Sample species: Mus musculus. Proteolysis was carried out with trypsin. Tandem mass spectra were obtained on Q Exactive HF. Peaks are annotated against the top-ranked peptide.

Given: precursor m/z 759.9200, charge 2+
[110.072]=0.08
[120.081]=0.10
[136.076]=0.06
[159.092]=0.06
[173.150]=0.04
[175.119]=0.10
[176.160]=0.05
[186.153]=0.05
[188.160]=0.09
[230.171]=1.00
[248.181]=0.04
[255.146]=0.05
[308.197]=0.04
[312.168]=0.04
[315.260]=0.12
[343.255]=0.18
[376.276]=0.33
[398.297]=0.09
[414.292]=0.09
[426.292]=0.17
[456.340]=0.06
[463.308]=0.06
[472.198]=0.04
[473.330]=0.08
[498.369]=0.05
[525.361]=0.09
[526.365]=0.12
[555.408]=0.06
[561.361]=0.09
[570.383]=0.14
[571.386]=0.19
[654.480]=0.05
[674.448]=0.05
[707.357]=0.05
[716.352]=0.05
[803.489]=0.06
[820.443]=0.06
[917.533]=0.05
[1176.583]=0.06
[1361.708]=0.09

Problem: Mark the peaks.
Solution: y1 +R (175.119) | y6 (716.352) | y10 (1176.583) | b1 +(tmt)-L (343.255) | b2 +A (414.292) | b3 +F (561.361) | b4 +I (674.448) | b5 +E (803.489) | b6 +N (917.533) | y2-NH3 (255.146) | y3-NH3 (312.168) | y4-NH3 (472.198) | a1 (315.260) | imm(F) (120.081) | intact tag (230.171)

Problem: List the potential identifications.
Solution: (tmt)-LAFIENLC(cam)GPR
Certainty: 99%